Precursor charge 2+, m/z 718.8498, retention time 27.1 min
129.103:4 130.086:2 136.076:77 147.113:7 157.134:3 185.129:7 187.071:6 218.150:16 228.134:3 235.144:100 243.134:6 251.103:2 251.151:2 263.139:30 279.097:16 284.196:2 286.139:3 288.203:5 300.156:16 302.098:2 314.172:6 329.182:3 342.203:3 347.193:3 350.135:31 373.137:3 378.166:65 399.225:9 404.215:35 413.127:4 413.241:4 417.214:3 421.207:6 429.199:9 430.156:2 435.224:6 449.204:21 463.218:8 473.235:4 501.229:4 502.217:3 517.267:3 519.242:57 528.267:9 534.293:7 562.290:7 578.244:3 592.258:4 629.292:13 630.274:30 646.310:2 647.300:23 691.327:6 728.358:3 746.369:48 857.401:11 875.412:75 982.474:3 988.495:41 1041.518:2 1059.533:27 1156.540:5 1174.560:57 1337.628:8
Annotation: y1 +K = 147.113 | y2 +A = 218.150 | y3 +E = 347.193 | y4 +G = 404.215 | y5 +N(deam) = 519.242 | y6 +Q = 647.300 | y7 +V = 746.369 | y8 +E = 875.412 | y9 +L = 988.495 | y10 +A = 1059.533 | y11 +D = 1174.560 | y12 +Y = 1337.628 | b2 +VY = 263.139 | b3 +D = 378.166 | b4 +A = 449.204 | b5 +L = 562.290 | b6 +E = 691.327 | y1-H2O = 129.103 | y1-NH3 = 130.086 | y3-H2O = 329.182 | y5-H2O = 501.229 | y5-NH3 = 502.217 | y6-H2O = 629.292 | y6-NH3 = 630.274 | y7-H2O = 728.358 | y8-H2O = 857.401 | y10-H2O = 1041.518 | y11-H2O = 1156.540 | a2 = 235.144 | a4 = 421.207 | a5 = 534.293 | int AL-CO = 157.134 | int AL = 185.129 | int DA = 187.071 | int VQ = 228.134 | int LE = 243.134 | int YD-CO = 251.103 | int YD = 279.097 | int DAL = 300.156 | int N(deam)GE = 302.098 | int ALE = 314.172 | int LEV = 342.203 | int YDA = 350.135 | int N(deam)GEA = 373.137 | int ALEV = 413.241 | int DALE = 429.199 | int QN(deam)GE = 430.156 | int YDAL = 463.218 | Y immonium = 136.076
Match: VYDALEVQN(deam)GEAK
Estimated confidence: 0.99
Next best: n/a
Precursor error: +1.4 ppm; Intensity explained: 94%; Cleavages seen: 12 of 12; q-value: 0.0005; Order not fixed by the main ion series: none

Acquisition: Organism: Photorhabdus laumondii. The study examines how the Hfq-dependent small RNA ArcZ controls specialized metabolite production in entomopathogenic bacteria by base-pairing with the mRNA of the repressor HexA. Label-free proteomics of bacterial cell pellets was used alongside transcriptomics to describe the regulon. Proteins were cut into peptides with trypsin. Spectrometer: Q Exactive.